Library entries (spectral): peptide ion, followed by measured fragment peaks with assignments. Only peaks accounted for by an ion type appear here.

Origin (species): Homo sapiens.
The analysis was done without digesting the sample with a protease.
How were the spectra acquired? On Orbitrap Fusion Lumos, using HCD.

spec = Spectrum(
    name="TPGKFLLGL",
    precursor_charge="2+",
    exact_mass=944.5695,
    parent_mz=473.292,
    peakList=[
    (844.529, 177, "y8"),
    (814.482, 112, "b8"),
    (757.460, 211, "b7"),
    (747.476, 368, "y7"),
    (739.447, 61, "b7-H2O"),
    (729.468, 57, "a7"),
    (656.414, 236, "PGKFLL internal"),
    (644.376, 184, "b6"),
    (626.367, 63, "b6-H2O"),
    (616.381, 79, "a6"),
    (543.328, 127, "PGKFL internal"),
    (531.293, 56, "b5"),
    (446.276, 87, "GKFL internal"),
    (430.245, 53, "PGKF internal"),
    (422.768, 999, "y8²⁺"),
    (302.208, 65, "y3"),
    (283.176, 157, "PGK internal"),
    (199.108, 117, "b2"),
    (189.123, 581, "y2"),
    (171.113, 340, "a2"),
    (132.102, 287, "y1")
]
)
Conf.: very high

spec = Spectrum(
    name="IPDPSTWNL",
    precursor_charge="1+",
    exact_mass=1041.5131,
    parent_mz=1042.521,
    peakList=[
    (929.439, 717, "y8"),
    (912.410, 480, "y8-NH3"),
    (911.423, 263, "b8"),
    (894.404, 255, "b8-NH3"),
    (797.385, 269, "b7"),
    (769.387, 493, "a7"),
    (717.358, 999, "y6"),
    (700.340, 278, "y6-NH3"),
    (699.346, 227, "y6-H2O"),
    (684.299, 390, "PDPSTW internal"),
    (611.307, 230, "b6"),
    (593.294, 503, "b6-H2O"),
    (586.262, 215, "PSTWN internal"),
    (510.257, 203, "b5"),
    (472.219, 548, "PSTW internal"),
    (397.172, 374, "PDPS internal"),
    (326.171, 420, "b3"),
    (286.139, 354, "PST internal"),
    (268.129, 432, "PST-H2O internal"),
    (211.144, 408, "b2"),
    (183.149, 370, "a2")
]
)
Conf.: very high

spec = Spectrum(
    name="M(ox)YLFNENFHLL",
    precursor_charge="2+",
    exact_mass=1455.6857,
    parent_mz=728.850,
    peakList=[
    (1146.594, 425, "y9"),
    (1075.458, 69, "b8"),
    (1033.508, 693, "y8"),
    (1016.487, 173, "y8-NH3"),
    (1015.499, 244, "y8-H2O"),
    (1011.457, 67, "b8-CH4SO"),
    (886.443, 271, "y7"),
    (772.398, 104, "y6"),
    (643.356, 121, "y5"),
    (529.312, 79, "y4"),
    (424.190, 889, "b3"),
    (382.245, 384, "y3"),
    (360.192, 270, "b3-CH4SO"),
    (311.106, 625, "b2"),
    (285.135, 88, "FH internal"),
    (283.111, 999, "a2"),
    (251.150, 128, "HL internal"),
    (247.108, 133, "b2-CH4SO"),
    (245.186, 65, "y2"),
    (136.076, 97, "imm(Y)"),
    (120.081, 149, "imm(F)"),
    (110.071, 204, "imm(H)")
]
)
Conf.: very high